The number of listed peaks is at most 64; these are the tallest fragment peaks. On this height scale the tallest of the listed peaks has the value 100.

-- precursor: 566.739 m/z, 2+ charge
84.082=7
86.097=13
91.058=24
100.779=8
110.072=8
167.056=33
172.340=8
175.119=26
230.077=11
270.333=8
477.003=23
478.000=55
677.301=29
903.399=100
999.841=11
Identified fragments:
| m/z | ion |
|---|---|
| 175.12 | y1 |
| 677.30 | y6 |
| 903.40 | y8 |
| 230.08 | b2 |
Plausible peptides:
1) NDPEC[Carbamidomethyl]GDAVR	very likely
Modifications: carbamidomethylation on C5
Molecular formula: C43H69N15O19S
Explained intensity: 45%
Cleavages seen: 3 of 9
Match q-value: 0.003
Neutral mass: 1131.463 Da
Order taken from the database: N1-D2, P3-E4, C5-V9

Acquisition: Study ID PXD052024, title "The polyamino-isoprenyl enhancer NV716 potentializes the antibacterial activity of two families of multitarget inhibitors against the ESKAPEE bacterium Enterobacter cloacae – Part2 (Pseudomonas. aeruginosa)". The sample material stems from Pseudomonas aeruginosa BWHPSA046. Digestion was done with trypsin. The measurements were made on Q Exactive Plus. The peak lists were processed by MaxQuant, which moves fragments of known charge to their 1+ m/z.